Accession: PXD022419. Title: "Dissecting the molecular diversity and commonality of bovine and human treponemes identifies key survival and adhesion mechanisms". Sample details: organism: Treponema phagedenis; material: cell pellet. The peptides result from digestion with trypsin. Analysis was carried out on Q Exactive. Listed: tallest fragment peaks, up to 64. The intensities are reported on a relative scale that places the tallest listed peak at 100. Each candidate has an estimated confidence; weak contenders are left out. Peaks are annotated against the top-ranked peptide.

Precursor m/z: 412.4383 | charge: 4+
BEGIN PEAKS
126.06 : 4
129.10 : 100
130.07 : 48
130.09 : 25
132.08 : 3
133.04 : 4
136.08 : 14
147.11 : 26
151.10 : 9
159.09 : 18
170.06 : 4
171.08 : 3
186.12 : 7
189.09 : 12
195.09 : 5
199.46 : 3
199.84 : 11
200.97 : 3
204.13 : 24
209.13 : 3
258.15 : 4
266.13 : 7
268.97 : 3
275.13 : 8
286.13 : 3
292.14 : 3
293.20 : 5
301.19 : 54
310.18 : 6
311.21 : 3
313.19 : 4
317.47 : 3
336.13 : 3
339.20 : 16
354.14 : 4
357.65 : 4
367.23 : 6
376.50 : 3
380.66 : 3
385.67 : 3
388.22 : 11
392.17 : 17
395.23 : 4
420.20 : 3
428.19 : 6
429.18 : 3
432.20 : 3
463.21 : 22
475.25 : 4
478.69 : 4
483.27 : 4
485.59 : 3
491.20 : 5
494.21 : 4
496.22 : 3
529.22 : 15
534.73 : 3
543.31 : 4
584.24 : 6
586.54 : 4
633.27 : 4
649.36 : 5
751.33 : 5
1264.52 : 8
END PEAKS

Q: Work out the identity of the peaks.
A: 129.10: y1-H2O | 301.19: y3 | 147.11: y1 | 130.09: y1-NH3 | 204.13: y2 | 463.21: a4 | 159.09: imm. W | 189.09: a2 | 388.22: y4 | 151.10: y3 2+ | 186.12: y2-H2O | 491.20: b4 | 475.25: y5 | 354.14: b3 | 496.22: int. HKDD | 336.13: b3-H2O

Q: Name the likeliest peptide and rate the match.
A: SEHHHKDDWSSPGK
Match confidence: 99%
Runners-up: -

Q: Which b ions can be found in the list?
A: b3 and b4.